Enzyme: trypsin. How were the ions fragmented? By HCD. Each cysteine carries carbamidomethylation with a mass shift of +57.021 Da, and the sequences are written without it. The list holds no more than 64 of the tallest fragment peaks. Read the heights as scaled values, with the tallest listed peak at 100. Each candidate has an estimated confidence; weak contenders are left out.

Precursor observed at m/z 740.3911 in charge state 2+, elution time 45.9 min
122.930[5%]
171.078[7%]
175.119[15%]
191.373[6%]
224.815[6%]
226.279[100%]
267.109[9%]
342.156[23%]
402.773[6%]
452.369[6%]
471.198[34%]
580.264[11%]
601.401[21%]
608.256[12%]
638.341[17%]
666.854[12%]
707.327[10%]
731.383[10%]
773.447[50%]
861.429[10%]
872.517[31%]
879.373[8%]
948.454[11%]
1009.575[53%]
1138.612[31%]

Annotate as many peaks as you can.
175.119 → y1
267.109 → internal-HE
342.156 → b3
471.198 → b4
580.264 → a5
601.401 → y5
608.256 → b5
638.341 → y11(2+)
666.854 → y12(2+)
707.327 → b6
731.383 → precursor-H2O(2+)
773.447 → y7
872.517 → y8
879.373 → b8
1009.575 → y9
1138.612 → y10

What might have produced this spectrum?
* FGHEHVGDTVLLR, high, 99%

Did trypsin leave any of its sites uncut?
The peptide contains none.

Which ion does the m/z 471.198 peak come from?
The peak at m/z 471.198 is assigned to b4, which represents the first 4 residues (FGHE), charge 1+.

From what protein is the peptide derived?
TROVE domain-containing protein (CHLRE_17g726850v5, A0A2K3CQP7, Chlamydomonas reinhardtii), residues 516 to 528 (not unique: other genes encoding it, 2).

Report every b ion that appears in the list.
b3, b4, b5, b6 and b8.